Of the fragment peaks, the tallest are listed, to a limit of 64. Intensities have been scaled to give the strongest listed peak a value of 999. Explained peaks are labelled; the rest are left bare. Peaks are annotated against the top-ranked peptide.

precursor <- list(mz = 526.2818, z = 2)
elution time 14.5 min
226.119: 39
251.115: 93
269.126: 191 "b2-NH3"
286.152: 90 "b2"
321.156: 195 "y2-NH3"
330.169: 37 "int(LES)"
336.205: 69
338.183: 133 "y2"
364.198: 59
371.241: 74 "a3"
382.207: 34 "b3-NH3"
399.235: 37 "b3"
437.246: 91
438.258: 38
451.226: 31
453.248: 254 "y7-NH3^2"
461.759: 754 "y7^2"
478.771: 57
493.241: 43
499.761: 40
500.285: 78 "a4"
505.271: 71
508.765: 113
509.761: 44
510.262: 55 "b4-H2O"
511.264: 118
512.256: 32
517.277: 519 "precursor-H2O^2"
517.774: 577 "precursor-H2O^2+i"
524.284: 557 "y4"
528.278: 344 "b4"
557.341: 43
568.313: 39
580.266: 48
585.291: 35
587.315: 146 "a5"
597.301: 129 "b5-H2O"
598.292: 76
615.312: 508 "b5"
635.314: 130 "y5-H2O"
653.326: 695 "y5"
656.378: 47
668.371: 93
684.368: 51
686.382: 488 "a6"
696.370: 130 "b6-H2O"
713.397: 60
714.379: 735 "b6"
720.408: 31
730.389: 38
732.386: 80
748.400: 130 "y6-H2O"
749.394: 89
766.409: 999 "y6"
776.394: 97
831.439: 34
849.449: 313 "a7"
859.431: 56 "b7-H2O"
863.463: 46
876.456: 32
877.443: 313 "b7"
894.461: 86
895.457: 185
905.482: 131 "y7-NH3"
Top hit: ERLESVYR, high
PTMs: none
Error: +3.1 ppm
Explained intensity: 80%
Cleavages seen: 7 of 7
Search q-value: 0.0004
Neutral mass: 1050.549 Da

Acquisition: The analysed material came from Adineta vaga. Conditions of this sample: material: whole animal soluble protein extract. Peptides were produced with trypsin as the protease. Measured on timsTOF Pro.